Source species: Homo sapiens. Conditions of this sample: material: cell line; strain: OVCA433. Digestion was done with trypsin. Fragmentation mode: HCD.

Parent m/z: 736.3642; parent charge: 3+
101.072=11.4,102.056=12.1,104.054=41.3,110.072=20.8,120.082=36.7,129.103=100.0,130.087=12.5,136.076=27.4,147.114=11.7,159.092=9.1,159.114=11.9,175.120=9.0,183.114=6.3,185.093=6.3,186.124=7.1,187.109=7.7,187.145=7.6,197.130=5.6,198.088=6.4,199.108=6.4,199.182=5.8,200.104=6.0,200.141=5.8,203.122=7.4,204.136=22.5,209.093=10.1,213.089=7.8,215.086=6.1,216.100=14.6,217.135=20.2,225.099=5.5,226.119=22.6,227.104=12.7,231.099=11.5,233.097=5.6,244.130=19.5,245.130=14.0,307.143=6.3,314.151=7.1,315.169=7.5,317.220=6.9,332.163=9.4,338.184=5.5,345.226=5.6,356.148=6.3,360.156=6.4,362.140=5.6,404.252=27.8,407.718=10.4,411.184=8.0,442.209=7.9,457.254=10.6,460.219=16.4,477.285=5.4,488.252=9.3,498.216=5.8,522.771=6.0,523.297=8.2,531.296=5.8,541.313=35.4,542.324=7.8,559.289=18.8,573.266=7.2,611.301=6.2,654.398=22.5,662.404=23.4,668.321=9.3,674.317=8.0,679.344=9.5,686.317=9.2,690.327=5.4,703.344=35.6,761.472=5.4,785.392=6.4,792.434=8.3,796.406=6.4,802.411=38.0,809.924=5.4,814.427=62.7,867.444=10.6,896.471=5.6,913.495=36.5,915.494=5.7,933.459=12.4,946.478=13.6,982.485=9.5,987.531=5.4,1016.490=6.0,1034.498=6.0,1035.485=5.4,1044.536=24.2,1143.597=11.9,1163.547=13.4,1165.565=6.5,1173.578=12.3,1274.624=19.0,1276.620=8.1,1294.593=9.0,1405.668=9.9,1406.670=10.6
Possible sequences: {"KDPFSQVMTEMVC(cam)LHSLGK": "99%"}
Theoretical neutral mass: 2206.0585 Da
Matched intensity: 77%
Bonds covered: 15 of 18
Protein: Metastasis-associated in colon cancer protein 1 (MACC1, Q6ZN28)
Residues: 298-316
Taxon: Homo sapiens
Measured neutral mass: 2206.071 Da
Order not fixed by the main ion series: K1-D2, P3-F4, S5-Q6
Fragment ions: Imm-Q 101.072, Imm-E 102.056, Imm-M 104.054, Imm-H 110.072, Imm-F 120.082, y1-H2O 129.103, y1-NH3 130.087, y1 147.114, y3^2 159.114, int(DP-CO) 185.093, y2-H2O 186.124, y2-NH3 187.109, int(SQ-H2O) 198.088, y2 204.136, int(DP) 213.089, int(MT-H2O) 215.086, int(SQ) 216.100, int(PF-CO) 217.135, int(HS) 225.099, b2-H2O 226.119, b2-NH3 227.104, int(TE) 231.099, int(MT) 233.097, b2 244.130, int(PF) 245.130, int(PFS-H2O) 314.151, int(SQV) 315.169, y3 317.220, int(PFS) 332.163, int(LHS) 338.184, int(DPF) 360.156, int(MTE) 362.140, y4 404.252, y7^2 407.718, int(C(cam)LH) 411.184, y8^2 457.254, int(PFSQ) 460.219, b4 488.252, int(C(cam)LHS) 498.216, y9^2 522.771, y5-H2O 523.297, y5 541.313, int(PFSQV) 559.289, b10-H2O^2 573.266, y6 654.398, b6-NH3 686.317, int(PFSQVM) 690.327, b6 703.344, b7-NH3 785.392, b7 802.411, y7 814.427, y8-NH3 896.471, y8 913.495, b8 933.459, y17^2 982.485, b9-H2O 1016.490, b9 1034.498, y9 1044.536, b10 1163.547, y10 1173.578, y11 1274.624, b11 1294.593, y12 1405.668, y12 iso1 1406.670